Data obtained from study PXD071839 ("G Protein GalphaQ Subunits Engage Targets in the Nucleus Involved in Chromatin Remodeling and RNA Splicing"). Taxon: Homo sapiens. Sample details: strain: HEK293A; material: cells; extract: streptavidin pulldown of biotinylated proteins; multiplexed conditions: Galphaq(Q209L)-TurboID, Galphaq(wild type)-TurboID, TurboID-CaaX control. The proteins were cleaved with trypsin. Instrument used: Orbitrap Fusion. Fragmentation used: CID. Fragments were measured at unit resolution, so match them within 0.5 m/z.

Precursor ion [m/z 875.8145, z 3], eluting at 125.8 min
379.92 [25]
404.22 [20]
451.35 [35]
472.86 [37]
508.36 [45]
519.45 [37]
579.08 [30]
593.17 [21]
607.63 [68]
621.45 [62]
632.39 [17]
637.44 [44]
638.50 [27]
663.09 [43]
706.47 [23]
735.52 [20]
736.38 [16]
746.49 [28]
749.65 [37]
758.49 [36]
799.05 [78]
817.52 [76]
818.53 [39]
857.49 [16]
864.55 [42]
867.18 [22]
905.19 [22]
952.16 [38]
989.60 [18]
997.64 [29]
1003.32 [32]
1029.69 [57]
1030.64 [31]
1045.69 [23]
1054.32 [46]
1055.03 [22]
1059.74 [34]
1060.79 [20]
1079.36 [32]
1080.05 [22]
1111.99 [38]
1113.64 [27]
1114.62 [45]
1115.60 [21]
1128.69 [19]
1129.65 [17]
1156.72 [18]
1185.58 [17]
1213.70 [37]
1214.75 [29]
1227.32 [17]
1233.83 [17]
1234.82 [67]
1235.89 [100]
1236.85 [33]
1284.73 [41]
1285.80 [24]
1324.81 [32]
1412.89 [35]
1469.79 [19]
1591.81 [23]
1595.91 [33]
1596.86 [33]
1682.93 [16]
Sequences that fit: no peptide assigned
Measured neutral mass: 2624.422 Da